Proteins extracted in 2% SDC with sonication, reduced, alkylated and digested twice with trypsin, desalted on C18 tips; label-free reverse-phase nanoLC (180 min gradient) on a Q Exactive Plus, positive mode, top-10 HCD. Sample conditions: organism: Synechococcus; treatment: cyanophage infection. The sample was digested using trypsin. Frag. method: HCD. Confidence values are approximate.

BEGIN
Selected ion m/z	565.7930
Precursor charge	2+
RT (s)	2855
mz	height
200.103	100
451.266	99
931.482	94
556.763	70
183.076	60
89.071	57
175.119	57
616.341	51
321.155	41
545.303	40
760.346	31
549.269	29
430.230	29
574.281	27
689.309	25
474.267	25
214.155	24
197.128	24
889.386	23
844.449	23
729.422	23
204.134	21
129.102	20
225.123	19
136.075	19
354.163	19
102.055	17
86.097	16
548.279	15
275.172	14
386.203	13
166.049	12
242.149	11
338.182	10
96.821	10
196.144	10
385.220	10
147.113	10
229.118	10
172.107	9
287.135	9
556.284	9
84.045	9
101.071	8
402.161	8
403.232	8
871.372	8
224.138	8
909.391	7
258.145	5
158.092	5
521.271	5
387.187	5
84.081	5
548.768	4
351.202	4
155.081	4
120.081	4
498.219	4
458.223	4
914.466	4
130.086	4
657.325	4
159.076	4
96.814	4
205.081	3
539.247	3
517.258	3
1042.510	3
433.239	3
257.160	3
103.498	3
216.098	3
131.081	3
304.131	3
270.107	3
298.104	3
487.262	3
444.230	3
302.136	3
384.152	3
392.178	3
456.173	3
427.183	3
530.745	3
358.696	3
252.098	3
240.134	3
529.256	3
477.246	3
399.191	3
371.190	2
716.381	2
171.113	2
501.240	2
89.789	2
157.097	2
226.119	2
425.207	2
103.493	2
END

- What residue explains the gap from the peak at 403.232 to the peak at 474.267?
  The match is alanine (A): gap 71.035, residue mass 71.037.

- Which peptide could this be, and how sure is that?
  AQSDLAAAQQK (99%)

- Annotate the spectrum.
  84.045 is imm. Q-NH3; 84.081 is imm. K-NH3; 86.097 is imm. L/I; 101.071 is imm. Q; 129.102 is y1-H2O; 130.086 is y1-NH3; 147.113 is y1; 172.107 is a2; 183.076 is b2-NH3; 200.103 is b2; 257.160 is y2-H2O; 258.145 is y2-NH3; 270.107 is b3-NH3; 275.172 is y2; 287.135 is b3; 371.190 is internal DLAA; 384.152 is b4-H2O; 385.220 is y3-H2O; 386.203 is y3-NH3; 387.187 is internal SDLA; 402.161 is b4; 403.232 is y3; 474.267 is y4; 498.219 is b5-NH3; 521.271 is y10-H2O 2+; 545.303 is y5; 616.341 is y6; 657.325 is b7; 729.422 is y7; 844.449 is y8; 914.466 is y9-NH3; 931.482 is y9; 1042.510 is y10-NH3

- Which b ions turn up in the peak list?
  b2, b3, b4 and b7.

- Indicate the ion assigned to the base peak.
  m/z 200.103 is assigned as b2, that is, the first 2 residues (AQ), charge 1+.

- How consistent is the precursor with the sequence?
  Error -1.2 ppm vs. calculated m/z 565.7937.